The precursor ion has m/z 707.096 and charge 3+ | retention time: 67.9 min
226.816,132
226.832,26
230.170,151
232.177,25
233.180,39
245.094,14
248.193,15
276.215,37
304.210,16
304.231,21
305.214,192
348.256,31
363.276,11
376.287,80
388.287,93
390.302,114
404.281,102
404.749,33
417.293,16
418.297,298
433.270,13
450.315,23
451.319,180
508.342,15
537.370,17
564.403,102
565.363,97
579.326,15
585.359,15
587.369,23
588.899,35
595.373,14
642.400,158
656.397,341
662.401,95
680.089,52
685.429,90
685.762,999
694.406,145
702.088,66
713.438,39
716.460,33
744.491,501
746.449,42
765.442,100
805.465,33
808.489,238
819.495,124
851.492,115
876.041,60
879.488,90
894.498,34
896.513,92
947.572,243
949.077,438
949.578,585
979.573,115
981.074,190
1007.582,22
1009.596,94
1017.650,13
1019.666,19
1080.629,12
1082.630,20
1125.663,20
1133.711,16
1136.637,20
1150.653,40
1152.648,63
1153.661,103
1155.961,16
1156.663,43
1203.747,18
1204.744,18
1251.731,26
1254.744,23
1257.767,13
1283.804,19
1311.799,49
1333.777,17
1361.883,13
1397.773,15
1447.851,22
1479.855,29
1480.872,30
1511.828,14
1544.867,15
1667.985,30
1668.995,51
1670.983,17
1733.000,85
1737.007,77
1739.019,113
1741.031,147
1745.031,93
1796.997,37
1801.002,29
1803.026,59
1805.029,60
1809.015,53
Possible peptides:
#1 [TMTpro]-IFEANK[TMTpro]PM[Oxidation]LK[TMTpro] (99%)
Mods: a TMTpro tag on the N-terminus, a TMTpro tag on K6, oxidation on M8 and a TMTpro tag on K10 | Formula: C79[13C]21H166N16[15N]6O24S | Monoisotopic mass: 2118.2693 Da | Explained intensity: 43% | Cleavages seen: 8 of 9
Fragment ions:
ion	m/z
intact tag	305.214
a1	390.302
y4 2+	404.749
b1	418.297
y1	451.319
a2	537.370
y2	564.403
b2	565.363
b6 2+	656.397
prec-CH4SO 3+	685.762
b3	694.406
y7 2+	713.438
y4-CH4SO	744.491
b4	765.442
y4	808.489
y9-CH4SO 2+	819.495
y9 2+	851.492
b5	879.488
b6	1311.799

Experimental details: Proteins were digested with trypsin. These spectra were measured on Orbitrap Fusion Lumos.